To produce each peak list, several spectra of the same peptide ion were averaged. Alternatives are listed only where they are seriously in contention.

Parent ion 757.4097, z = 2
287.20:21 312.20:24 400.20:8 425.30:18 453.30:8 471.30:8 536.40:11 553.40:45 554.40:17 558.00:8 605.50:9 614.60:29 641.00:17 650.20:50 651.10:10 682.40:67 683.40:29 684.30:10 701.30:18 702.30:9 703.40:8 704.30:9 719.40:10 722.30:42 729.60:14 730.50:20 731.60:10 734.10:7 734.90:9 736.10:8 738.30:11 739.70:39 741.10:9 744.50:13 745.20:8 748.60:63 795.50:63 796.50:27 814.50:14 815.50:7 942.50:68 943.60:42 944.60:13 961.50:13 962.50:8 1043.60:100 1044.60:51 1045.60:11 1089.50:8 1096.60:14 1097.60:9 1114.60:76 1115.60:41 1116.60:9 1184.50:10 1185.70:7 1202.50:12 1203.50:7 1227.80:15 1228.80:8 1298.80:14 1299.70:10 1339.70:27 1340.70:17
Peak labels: 312.20: y2; 425.30: y3; 553.40: y4; 682.40: y5; 795.50: y6; 942.50: y7; 1043.60: y8; 1114.60: y9; 558.00: y9(2+); 1227.80: y10; 614.60: y10(2+); 1298.80: y11; 650.20: y11(2+); 287.20: b3; 400.20: b4; 471.30: b5; 719.40: b7; 961.50: b9; 1089.50: b10; 1339.70: b12; 536.40: y4-NH3; 1096.60: y9-H2O; 605.50: y10-H2O(2+); 641.00: y11-H2O(2+); 453.30: b5-H2O; 701.30: b7-H2O; 814.50: b8-H2O; 748.60: prec-H2O(2+); 554.40: y4 iso1; 683.40: y5 iso1; 702.30: b7-H2O iso1; 796.50: y6 iso1; 943.60: y7 iso1; 962.50: b9 iso1; 1044.60: y8 iso1; 1115.60: y9 iso1; 1228.80: y10 iso1; 1299.70: y11 iso1; 1340.70: b12 iso1
Leading candidate: SQALATFLEQLHR
Match confidence: very strong
PTMs: none
Monoisotopic mass: 1512.8049 Da
Matched intensity: 78%
Bond coverage: 11 of 12
Residues whose order the peaks leave open: S1-Q2

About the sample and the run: The material is from Rattus norvegicus. Ion dissociation was performed by CID. Fragment masses are of low resolution, good to about 0.5 m/z.